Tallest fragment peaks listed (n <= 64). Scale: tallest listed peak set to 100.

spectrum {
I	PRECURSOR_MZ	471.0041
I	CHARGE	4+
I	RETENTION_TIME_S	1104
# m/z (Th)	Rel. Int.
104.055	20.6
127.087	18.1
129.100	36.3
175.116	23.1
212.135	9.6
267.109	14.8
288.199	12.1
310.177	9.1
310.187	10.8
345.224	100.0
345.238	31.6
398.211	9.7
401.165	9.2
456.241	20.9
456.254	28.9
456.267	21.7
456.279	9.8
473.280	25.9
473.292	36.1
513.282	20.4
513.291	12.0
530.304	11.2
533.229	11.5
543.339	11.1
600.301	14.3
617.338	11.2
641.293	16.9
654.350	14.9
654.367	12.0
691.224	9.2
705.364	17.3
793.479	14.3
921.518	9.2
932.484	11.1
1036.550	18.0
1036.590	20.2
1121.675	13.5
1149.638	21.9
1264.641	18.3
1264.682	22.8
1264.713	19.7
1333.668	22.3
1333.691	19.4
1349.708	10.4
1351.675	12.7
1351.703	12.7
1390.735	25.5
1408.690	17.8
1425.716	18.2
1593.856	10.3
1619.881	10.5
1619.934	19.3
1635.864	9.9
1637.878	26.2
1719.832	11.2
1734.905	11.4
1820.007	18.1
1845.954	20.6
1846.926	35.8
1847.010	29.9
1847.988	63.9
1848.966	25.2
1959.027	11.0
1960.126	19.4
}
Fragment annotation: y(1) at 175.116, y(2) at 288.199, y(3) at 345.224, y(4) at 473.280, y(5) at 530.304, y(6) at 617.338, b(5) at 543.339, b(7) at 793.479, b(8) at 921.518, b(9) at 1036.550, b(10) at 1149.638, b(11) at 1264.682, b(12) at 1351.703, b(13) at 1408.690, b(15) at 1593.856, y(4)-NH3 at 456.254, y(5)-NH3 at 513.282, y(6)-NH3 at 600.301, b(12)-H2O at 1333.691, b(13)-H2O at 1390.735, a(2) at 127.087
Likeliest peptide: GPLKFLHQDIDSGQGIR
Confidence: 90%
Alternatives: none
Modified residues: none
Error: -1.7 ppm
Species: Homo sapiens

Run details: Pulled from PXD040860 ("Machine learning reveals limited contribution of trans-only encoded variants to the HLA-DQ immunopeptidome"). The sample is from Homo sapiens. Sample conditions: run type: fraction series; strain: IHW09075; material: HLA-homozygous B lymphoblastoid cells; medium: RPMI with 15% fetal bovine serum and sodium pyruvate; extract: HLA-DQ-bound peptides (SPVL3 antibody affinity eluate); fraction: RP-HPLC fraction 22. Digestion protocol: none (no protease). These spectra were measured on TripleTOF 5600.